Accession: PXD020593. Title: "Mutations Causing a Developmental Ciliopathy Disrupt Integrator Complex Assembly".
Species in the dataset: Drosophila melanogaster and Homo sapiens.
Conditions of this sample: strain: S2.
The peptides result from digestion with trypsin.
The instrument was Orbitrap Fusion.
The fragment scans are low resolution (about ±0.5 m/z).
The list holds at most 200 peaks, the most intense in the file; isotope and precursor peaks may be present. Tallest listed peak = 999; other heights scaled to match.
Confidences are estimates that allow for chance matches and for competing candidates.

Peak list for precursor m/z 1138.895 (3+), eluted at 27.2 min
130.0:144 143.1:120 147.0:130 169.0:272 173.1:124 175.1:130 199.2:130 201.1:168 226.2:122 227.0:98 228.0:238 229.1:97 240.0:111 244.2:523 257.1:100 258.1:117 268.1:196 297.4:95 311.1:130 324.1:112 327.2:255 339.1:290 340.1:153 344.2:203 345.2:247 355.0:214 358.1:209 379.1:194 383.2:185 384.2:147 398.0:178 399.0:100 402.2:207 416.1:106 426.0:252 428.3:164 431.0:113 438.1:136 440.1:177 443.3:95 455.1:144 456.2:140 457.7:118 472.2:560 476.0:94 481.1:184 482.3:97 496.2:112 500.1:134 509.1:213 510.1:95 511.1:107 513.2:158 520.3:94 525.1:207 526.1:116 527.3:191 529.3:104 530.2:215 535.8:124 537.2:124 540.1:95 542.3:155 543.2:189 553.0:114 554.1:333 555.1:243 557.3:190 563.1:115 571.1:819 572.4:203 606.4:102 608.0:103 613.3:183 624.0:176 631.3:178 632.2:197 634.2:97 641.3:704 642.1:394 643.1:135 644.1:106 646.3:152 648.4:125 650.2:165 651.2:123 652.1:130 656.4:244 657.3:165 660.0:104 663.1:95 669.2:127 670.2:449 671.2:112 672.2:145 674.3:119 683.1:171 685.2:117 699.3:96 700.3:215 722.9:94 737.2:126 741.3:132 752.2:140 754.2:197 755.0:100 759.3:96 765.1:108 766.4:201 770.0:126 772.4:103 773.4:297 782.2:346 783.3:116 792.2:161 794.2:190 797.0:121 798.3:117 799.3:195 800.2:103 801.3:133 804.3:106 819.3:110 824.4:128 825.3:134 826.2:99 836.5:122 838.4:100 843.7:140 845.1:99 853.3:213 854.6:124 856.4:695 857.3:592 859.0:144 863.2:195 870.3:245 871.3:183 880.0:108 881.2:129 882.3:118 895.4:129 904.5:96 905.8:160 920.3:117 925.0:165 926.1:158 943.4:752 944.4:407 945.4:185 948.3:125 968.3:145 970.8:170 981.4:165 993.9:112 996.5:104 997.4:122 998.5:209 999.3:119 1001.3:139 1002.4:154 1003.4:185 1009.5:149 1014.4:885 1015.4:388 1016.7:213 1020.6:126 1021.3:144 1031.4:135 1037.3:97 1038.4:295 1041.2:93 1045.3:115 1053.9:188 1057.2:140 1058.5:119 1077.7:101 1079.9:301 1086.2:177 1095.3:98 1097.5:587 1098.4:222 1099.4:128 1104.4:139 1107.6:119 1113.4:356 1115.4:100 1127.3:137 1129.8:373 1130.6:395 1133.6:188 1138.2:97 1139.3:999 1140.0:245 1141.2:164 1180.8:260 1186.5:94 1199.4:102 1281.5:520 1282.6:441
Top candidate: NTQQVVEAQVDVMSSSTSIEPAVASPQTQGTPK
Certainty: 0.99
Calculated mass: 3413.6620 Da | Bond coverage: 16 of 32 | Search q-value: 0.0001 | Protein match: Exosome complex component 10 homolog (Rrp6, Q9VFF3) | Protein positions: 131-163 | Organism: Drosophila melanogaster | Observed mass: 3413.663 Da
Assigned peaks:
m/z 147.0: y1
m/z 244.2: y2
m/z 345.2: y3
m/z 472.2: b4 or y9 2+
m/z 530.2: y5
m/z 571.1: b5
m/z 631.3: y6
m/z 641.3: y13 2+
m/z 670.2: b6
m/z 671.2: b6 iso1
m/z 741.3: y7-H2O
m/z 759.3: y7
m/z 799.3: b7
m/z 800.2: b7 iso1
m/z 853.3: b8-NH3
m/z 856.4: y8
m/z 870.3: b8
m/z 943.4: y9
m/z 944.4: y9 iso1
m/z 1014.4: y10
m/z 1015.4: y10 iso1
m/z 1097.5: b10
m/z 1098.4: b10 iso1
m/z 1113.4: y11
m/z 1281.5: y13
m/z 1282.6: y13 iso1